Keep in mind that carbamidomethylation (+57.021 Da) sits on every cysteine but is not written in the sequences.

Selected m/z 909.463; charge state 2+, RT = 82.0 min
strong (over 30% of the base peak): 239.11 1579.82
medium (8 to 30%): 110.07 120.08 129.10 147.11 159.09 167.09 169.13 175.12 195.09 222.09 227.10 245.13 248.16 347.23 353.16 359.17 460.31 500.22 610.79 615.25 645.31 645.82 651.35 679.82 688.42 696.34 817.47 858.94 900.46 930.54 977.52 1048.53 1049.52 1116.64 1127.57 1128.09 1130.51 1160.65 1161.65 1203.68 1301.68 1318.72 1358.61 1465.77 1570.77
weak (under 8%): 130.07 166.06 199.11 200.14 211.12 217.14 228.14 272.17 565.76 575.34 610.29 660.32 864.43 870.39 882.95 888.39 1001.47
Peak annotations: 147.11 -> y1; 248.16 -> y2; 347.23 -> y3; 460.31 -> y4; 575.34 -> y5; 688.42 -> y6; 817.47 -> y7; 930.54 -> y8; 1116.64 -> y10; 1203.68 -> y11; 1318.72 -> y12; 1465.77 -> y13; 1579.82 -> y14; 858.94 -> y15++; 239.11 -> b2; 353.16 -> b3; 500.22 -> b4; 615.25 -> b5; 888.39 -> b8; 1001.47 -> b9; 1130.51 -> b10; 565.76 -> b10++; 1358.61 -> b12; 679.82 -> b12++; 1570.77 -> b14; 129.10 -> y1-H2O; 1301.68 -> y12-NH3; 651.35 -> y12-NH3++; 211.12 -> a2; 900.46 -> precursor-H2O++; 110.07 -> imm(H); 120.08 -> imm(F)
Interpretation: THNFDSSVLELDLVTK 90%
Mods: none
Molecular formula: C80H128N20O28
Backbone bonds with an ion: 14 of 15
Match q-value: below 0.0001
Observed mass: 1816.911 Da
Residues the ladder does not order: S7-V8

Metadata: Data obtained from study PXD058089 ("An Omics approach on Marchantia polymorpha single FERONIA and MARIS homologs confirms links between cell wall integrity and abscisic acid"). The sample originates from Marchantia polymorpha. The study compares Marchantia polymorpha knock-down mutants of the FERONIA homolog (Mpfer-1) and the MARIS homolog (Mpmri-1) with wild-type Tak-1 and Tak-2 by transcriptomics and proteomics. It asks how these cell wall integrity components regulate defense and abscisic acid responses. The sample: run type: fraction series; material: thallus with rhizoids; pooled conditions: Tak-1, Tak-2, Mpfer-1, Mpmri-1; extract: strong cation exchange fractionation; fraction: SCX fraction 8. Cleaved with trypsin. Acquisition details: instrument Q Exactive Plus, fragmentation HCD.